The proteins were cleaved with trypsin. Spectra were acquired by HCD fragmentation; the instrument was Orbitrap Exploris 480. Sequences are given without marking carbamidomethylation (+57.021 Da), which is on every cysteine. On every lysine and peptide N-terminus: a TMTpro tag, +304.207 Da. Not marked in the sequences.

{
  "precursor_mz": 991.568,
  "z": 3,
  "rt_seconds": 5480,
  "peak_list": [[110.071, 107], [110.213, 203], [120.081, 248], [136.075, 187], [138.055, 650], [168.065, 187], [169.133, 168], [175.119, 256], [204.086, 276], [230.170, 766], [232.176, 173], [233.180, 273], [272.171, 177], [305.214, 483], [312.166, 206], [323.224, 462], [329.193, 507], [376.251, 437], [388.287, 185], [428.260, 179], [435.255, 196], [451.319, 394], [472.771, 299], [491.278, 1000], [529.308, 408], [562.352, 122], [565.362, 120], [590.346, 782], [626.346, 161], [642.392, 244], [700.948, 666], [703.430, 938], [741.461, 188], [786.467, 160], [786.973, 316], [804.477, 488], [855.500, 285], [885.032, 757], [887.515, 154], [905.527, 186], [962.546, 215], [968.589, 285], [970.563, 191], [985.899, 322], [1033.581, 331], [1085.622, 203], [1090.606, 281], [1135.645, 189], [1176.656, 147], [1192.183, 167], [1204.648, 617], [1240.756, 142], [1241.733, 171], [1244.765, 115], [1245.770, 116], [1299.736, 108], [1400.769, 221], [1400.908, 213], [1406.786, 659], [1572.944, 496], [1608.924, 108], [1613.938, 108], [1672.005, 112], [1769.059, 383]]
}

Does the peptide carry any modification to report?
No.

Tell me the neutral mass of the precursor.
2971.682 Da, obtained as 3 × (m/z − 1.00728).

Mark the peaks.
y1 = 175.12, y2 = 272.17, y3 = 329.19, y4 = 428.26, y5 = 529.31, y6 = 642.39, y7 = 741.46, y8 = 855.50, y9 = 968.59, y10²⁺ = 700.95, y12 = 1572.94, y12²⁺ = 786.97, y13 = 1672.01, y14 = 1769.06, y14²⁺ = 885.03, y16²⁺ = 970.56, y20²⁺ = 1135.65, y21²⁺ = 1192.18, b1 = 376.25, b2 = 491.28, b3 = 590.35, b4 = 703.43, b5 = 804.48, b6 = 905.53, b7 = 962.55, b8 = 1033.58, b9 = 1090.61, b10 = 1204.65, b12 = 1400.77, y3-NH3 = 312.17, b5-H2O = 786.47, b6-H2O = 887.52, a3 = 562.35, a10 = 1176.66, precursor-NH3³⁺ = 985.90, tag ion = 305.21

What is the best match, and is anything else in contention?
ADVLTTGAGNPVGDKLNVITVGPR 0.99

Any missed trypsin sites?
Total missed: 1 (after K15).

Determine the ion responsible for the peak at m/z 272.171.
The identity of the m/z 272.171 peak is y2: the last 2 residues (PR), charge 1+.